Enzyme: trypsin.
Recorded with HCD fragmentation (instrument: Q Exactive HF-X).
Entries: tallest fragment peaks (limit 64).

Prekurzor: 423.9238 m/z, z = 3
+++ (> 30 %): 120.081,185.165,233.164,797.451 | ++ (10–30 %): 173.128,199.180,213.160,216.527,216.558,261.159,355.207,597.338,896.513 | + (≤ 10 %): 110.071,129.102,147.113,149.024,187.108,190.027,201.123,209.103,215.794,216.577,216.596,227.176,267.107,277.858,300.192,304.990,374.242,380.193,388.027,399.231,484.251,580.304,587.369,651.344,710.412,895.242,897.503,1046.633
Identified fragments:
imm(H): 110.071
imm(F): 120.081
y1-H2O: 129.102
y1: 147.113
internal-LV-CO: 185.165
internal-VS: 187.108
internal-IL-CO: 199.180
y2-NH3: 201.123
internal-HA: 209.103
internal-LV: 213.160
internal-IL: 227.176
a2: 233.164
b2: 261.159
internal-EH: 267.107
internal-LVS: 300.192
y3: 355.207
b3: 374.242
internal-LEH: 380.193
y7 2+: 399.231
y4: 484.251
y5-NH3: 580.304
y5: 597.338
y6: 710.412
y7: 797.451
y8: 896.513
ID: FILVSLLEHAK
Certainty: 99%
PTMs: none
Mass error: +0.2 ppm
Intensity explained: 83%
Bond coverage: 8 of 10